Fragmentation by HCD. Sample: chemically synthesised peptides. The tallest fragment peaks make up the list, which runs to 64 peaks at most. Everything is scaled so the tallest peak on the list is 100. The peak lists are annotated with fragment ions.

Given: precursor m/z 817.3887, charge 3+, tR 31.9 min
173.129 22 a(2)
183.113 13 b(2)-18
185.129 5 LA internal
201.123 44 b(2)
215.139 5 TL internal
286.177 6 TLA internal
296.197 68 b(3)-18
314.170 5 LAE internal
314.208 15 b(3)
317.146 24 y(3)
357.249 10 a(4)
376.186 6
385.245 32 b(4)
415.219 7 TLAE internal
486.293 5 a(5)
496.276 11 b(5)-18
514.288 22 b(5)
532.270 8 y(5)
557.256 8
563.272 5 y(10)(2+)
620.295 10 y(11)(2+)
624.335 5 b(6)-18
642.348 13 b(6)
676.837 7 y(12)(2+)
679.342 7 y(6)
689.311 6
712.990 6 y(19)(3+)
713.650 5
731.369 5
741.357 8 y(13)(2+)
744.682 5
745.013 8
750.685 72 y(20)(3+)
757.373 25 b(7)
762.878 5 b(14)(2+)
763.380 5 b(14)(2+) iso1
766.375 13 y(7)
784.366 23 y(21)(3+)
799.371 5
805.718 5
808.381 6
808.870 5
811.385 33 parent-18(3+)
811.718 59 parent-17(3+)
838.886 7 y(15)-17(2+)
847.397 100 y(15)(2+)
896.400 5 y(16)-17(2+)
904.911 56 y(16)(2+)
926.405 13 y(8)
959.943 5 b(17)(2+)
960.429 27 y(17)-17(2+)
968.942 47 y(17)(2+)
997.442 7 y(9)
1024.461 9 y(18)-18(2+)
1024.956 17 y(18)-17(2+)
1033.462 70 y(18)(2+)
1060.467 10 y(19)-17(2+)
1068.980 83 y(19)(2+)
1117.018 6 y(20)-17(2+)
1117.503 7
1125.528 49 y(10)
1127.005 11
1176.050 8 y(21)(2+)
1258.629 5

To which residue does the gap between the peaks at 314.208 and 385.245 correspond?
The residue mass of alanine (A) is 71.037, which matches the gap of 71.037.

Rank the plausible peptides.
VTLAEQDPDELNKAC(cam)SFSKPSN [0.99]